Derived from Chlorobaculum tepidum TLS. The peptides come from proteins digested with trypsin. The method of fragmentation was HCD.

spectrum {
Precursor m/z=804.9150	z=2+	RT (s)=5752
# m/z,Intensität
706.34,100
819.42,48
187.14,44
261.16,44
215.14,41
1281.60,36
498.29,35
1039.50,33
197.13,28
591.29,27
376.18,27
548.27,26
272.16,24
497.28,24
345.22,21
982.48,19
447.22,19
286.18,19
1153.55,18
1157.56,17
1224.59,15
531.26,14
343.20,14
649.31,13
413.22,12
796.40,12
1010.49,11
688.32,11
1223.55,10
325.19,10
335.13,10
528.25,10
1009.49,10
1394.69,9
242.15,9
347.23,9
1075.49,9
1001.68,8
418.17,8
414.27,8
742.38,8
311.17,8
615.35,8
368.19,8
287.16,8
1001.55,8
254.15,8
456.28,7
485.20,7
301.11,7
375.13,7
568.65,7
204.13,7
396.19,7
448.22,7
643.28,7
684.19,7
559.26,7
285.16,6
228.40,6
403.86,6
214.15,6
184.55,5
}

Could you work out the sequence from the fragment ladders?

The precursor sits at m/z 804.9150 with charge 2+, so the neutral mass is 1607.815 Da.

y ladder, starting at 19.018 for water plus a proton, read from the C-terminus:
y2 204.13: +185.11 = possibly G + K
y3 261.16: +57.03 = G
y4 376.18: +115.02 = D
y5 447.22: +71.04 = A
y6 548.27: +101.05 = T
y7 649.31: +101.04 = T
y8 706.34: +57.03 = G
y9 819.42: +113.08 = L/I
y10 982.48: +163.06 = Y
y11 1039.50: +57.02 = G
y12 1153.55: +114.05 = N
y13 1224.59: +71.04 = A
y14 1281.60: +57.01 = G
y15 1394.69: +113.09 = L/I
Last y -> MH+ (whole peptide): 214.13 = possibly L/I + T

Start at 1.007 (a proton) and follow the b series from the N-terminus:
b2 215.14: +214.13 = possibly L/I + T
b? 456.28: +241.14 = possibly L/I + Q

From these steps alone: [214.13 Da]LGANGYLGTTADG[185.11 Da]. Mass does not tell L from I, so L stands for either.

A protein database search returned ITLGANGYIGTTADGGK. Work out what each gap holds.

214.13 = IT (calculated 214.132)
185.11 = GK (calculated 185.116)
Peptide mass: 1607.816 Da (calculated).

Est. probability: 99%
Ion assignments: a2 = 187.14 | b2-H2O = 197.13 | y2 = 204.13 | b2 = 215.14 | internal-LGA = 242.15 | internal-TLG-H2O = 254.15 | y3 = 261.16 | internal-TLG = 272.16 | internal-ADGG = 301.11 | internal-NGY = 335.13 | internal-TLGA = 343.20 | y4 = 376.18 | y5 = 447.22 | internal-NGYI = 448.22 | b5 = 456.28 | y6 = 548.27 | y7 = 649.31 | y8-H2O = 688.32 | y8 = 706.34 | parent-NH3++ = 796.40 | y9 = 819.42 | y10 = 982.48 | y11 = 1039.50 | y12 = 1153.55 | y13 = 1224.59 | y14 = 1281.60 | y15 = 1394.69